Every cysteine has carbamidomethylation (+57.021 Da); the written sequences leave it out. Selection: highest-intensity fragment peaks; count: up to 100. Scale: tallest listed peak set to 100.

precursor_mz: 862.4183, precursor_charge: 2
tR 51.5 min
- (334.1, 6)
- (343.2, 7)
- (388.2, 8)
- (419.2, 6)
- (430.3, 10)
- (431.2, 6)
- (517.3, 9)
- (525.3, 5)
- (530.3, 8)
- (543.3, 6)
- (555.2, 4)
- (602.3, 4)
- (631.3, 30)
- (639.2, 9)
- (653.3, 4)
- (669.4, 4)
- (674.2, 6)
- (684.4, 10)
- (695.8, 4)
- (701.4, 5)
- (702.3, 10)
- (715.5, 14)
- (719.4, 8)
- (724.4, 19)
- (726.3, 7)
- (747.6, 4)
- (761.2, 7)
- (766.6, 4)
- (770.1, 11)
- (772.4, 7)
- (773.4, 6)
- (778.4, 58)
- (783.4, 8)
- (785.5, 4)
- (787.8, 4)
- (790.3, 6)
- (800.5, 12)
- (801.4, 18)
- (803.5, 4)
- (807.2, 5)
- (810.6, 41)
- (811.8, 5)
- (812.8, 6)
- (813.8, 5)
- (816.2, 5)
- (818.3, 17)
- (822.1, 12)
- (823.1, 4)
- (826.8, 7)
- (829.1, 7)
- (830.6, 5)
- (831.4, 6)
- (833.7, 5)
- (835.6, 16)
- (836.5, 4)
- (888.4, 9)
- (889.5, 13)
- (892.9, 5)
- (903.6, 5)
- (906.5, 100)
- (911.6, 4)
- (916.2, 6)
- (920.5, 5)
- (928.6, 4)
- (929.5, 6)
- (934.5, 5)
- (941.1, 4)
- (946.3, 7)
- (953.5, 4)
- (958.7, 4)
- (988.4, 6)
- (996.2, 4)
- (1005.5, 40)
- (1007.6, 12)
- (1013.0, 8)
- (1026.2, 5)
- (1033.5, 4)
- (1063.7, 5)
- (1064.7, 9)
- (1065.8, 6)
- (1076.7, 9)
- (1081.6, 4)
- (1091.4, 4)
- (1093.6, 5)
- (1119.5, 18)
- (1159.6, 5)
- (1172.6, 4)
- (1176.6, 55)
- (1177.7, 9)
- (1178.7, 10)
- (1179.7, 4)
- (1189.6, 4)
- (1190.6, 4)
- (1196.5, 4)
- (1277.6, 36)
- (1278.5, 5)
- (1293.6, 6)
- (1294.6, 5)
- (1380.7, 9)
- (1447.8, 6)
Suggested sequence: FEGLTGNVQFNEK(+27.99)GR (0.90)
Modified residues: formylation on K13
Share of listed intensity explained: 54%
Bond coverage: 11 of 14
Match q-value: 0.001
Precursor neutral mass: 1722.822 Da
Stretches of unproven order: F1-E2, K13-R15
Peak identities:
y7 906.5
y6 778.4
y10 1176.6
y8 1005.5
y11 1277.6
y5 631.3
y13(2+) 724.4
y9 1119.5
b8-NH3 801.4
b8 818.3
y13-H2O(2+) 715.5
b8-H2O 800.5
b7-NH3 702.3
y7-H2O 888.4
y10 iso1 1177.7
y11(2+) 639.2
y4 517.3
b5-H2O 530.3
y3 388.2
b7 719.4
a4 419.2
b9-NH3 929.5
b3 334.1
y13 1447.8
y10-NH3 1159.6
y11 iso1 1278.5
b7-H2O 701.4
b10 1093.6
b11-NH3 1190.6
b11-H2O 1189.6

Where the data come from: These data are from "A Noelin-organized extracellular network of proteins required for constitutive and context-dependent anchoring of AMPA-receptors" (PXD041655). Species listed for the study: Mus musculus and Rattus norvegicus. Recorded for this sample: method: Orbitrap Elite, nanoLC-MS/MS, CID top-10, positive; genotype: wild type; treatment: affinity purification with anti-GluA1-4 antibody mix. Cleaved with trypsin. How were the ions fragmented? By CID. Fragment tolerance: 0.5 m/z.